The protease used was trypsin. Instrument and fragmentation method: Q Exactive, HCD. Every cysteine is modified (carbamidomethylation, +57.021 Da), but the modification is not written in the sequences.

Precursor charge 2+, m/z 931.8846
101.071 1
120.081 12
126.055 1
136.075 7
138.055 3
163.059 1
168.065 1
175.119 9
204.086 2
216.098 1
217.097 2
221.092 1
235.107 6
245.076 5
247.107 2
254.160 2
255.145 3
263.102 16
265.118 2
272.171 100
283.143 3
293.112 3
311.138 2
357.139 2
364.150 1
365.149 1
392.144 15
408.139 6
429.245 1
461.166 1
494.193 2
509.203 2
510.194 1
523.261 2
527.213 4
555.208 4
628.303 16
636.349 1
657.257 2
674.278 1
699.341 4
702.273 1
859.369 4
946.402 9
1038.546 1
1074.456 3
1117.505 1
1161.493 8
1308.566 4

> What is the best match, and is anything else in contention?
FDEYFSQSCAPGSDPR
Estimated probability: 0.99

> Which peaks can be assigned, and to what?
mz,ion
175.119,y1
272.171,y2
628.303,y6
699.341,y7
859.369,y8
946.402,y9
1074.456,y10
1161.493,y11
1308.566,y12
263.102,b2
392.144,b3
555.208,b4
702.273,b5
254.160,y2-H2O
255.145,y2-NH3
235.107,a2
364.150,a3
527.213,a4
674.278,a5
216.098,internal SQ
245.076,internal DE
265.118,internal EY-CO
283.143,internal YF-CO
293.112,internal EY
311.138,internal YF
357.139,internal PGSD
408.139,internal DEY
101.071,imm(Q)
120.081,imm(F)
136.075,imm(Y)

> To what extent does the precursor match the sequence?
The m/z should be 931.8861 in theory, so the error is -1.7 ppm.

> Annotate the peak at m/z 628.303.
m/z 628.303 = y6; the last 6 residues (PGSDPR), charge 1+.

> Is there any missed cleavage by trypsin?
No, none.